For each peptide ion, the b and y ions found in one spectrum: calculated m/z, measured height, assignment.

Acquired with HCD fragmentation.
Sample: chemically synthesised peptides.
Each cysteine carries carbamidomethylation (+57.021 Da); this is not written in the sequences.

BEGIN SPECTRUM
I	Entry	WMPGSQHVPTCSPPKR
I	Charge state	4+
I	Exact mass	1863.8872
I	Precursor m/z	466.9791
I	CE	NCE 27
175.119 : 6 = y1
249.163 : 7 = y4^2
292.679 : 1 = y5^2
318.127 : 8 = b2
372.695 : 4 = y6^2
400.267 : 5 = y3
423.219 : 4 = y7^2
471.745 : 67 = y8^2
484.246 : 3 = y13^3
497.319 : 17 = y4
516.596 : 100 = y14^3
521.279 : 5 = y9^2
560.277 : 9 = y15^3
584.352 : 10 = y5
589.809 : 1 = y10^2
697.354 : 3 = y12^2
725.865 : 9 = y13^2
744.382 : 11 = y6
774.391 : 4 = y14^2
845.430 : 7 = y7
942.483 : 22 = y8
END SPECTRUM

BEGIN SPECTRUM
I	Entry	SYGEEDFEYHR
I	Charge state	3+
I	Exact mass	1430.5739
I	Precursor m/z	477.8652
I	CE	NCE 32
156.593 : 2 = y2^2
175.119 : 57 = y1
238.124 : 5 = y3^2
251.103 : 32 = b2
302.646 : 2 = y4^2
308.124 : 6 = b3
312.178 : 56 = y2
376.180 : 23 = y5^2
433.693 : 19 = y6^2
437.167 : 1 = b4
475.241 : 100 = y3
498.215 : 30 = y7^2
562.736 : 9 = y8^2
566.209 : 2 = b5
591.247 : 75 = y9^2
604.284 : 83 = y4
672.778 : 4 = y10^2
751.352 : 72 = y5
866.379 : 71 = y6
995.422 : 52 = y7
1124.464 : 2 = y8
1181.486 : 5 = y9
END SPECTRUM

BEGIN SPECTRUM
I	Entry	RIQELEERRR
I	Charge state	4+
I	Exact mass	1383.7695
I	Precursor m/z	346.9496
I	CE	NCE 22
163.112 : 44 = y3^3
175.119 : 9 = y1
199.629 : 8 = b3^2
206.126 : 26 = y4^3
244.164 : 7 = y3^2
249.140 : 2 = y5^3
264.150 : 4 = b4^2
270.192 : 53 = b2
286.835 : 46 = y6^3
308.686 : 14 = y4^2
329.849 : 5 = y7^3
352.193 : 2 = b8^3
372.535 : 2 = y8^3
373.207 : 90 = y5^2
398.251 : 41 = b3
404.227 : 4 = b9^3
410.230 : 7 = y9^3
429.749 : 92 = y6^2
494.270 : 100 = y7^2
527.294 : 41 = b4
558.299 : 7 = y8^2
640.378 : 1 = b5
769.420 : 4 = b6
898.463 : 6 = b7
END SPECTRUM

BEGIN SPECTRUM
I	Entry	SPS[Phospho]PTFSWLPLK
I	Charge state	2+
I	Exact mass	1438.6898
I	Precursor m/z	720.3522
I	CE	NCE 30
147.113 : 28 = y1
185.092 : 35 = b2
352.090 : 17 = b3
357.250 : 100 = y3
470.334 : 18 = y4
544.811 : 14 = y9^2
656.413 : 11 = y5
676.836 : 19 = y11^2
743.445 : 27 = y6
890.513 : 23 = y7
991.561 : 8 = y8
1083.455 : 14 = b9
1088.614 : 51 = y9
1255.612 : 7 = y10
END SPECTRUM

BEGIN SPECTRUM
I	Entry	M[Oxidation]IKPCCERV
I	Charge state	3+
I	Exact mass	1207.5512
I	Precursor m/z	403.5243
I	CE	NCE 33
118.086 : 2 = y1
274.187 : 14 = y2
362.149 : 4 = y5^2
389.222 : 1 = b3
403.230 : 29 = y3
410.676 : 46 = y6^2
474.723 : 34 = y7^2
546.243 : 6 = b8^2
563.261 : 44 = y4
723.291 : 39 = y5
820.344 : 100 = y6
END SPECTRUM

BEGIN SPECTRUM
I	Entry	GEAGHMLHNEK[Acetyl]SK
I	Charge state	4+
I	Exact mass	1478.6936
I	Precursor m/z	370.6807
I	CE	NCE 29
147.113 : 54 = y1
187.071 : 47 = b2
234.145 : 43 = y2
389.198 : 93 = y9^3
392.701 : 68 = y6^2
404.250 : 47 = y3
408.205 : 87 = y10^3
431.884 : 70 = y11^3
449.243 : 30 = y7^2
514.763 : 42 = y8^2
533.293 : 34 = y4
583.293 : 28 = y9^2
611.803 : 24 = y10^2
647.336 : 100 = y5
784.395 : 23 = y6
897.479 : 10 = y7
1028.519 : 6 = y8
END SPECTRUM